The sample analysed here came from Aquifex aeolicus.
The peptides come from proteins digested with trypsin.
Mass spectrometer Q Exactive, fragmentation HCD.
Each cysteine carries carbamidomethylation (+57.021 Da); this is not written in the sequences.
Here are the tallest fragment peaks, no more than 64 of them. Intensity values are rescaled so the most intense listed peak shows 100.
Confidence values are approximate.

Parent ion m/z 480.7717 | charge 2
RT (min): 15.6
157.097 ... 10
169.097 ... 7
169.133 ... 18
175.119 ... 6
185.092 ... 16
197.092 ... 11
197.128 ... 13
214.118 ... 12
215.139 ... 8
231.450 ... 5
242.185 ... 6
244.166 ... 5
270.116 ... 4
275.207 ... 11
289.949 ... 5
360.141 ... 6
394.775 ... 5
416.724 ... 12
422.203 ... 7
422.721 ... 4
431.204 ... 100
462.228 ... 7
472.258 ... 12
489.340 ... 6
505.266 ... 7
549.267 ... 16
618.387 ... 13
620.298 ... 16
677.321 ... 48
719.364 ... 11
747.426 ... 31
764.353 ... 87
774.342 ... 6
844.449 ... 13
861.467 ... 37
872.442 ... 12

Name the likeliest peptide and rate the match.
VNEETLKK
Confidence: confident, 99%
Other contenders: none found

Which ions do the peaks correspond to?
{"275.21": "y2 +KK", "489.34": "y4 +TL", "618.39": "y5 +E", "747.43": "y6 +E", "861.47": "y7 +N", "214.12": "b2 +VN", "844.45": "y7-NH3", "422.72": "y7-NH3 2+", "197.09": "b2-NH3", "472.26": "prec-NH3 2+", "360.14": "int EET"}

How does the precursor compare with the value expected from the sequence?
Calc. m/z 480.7717, error +0.1 ppm.

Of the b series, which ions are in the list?
b2.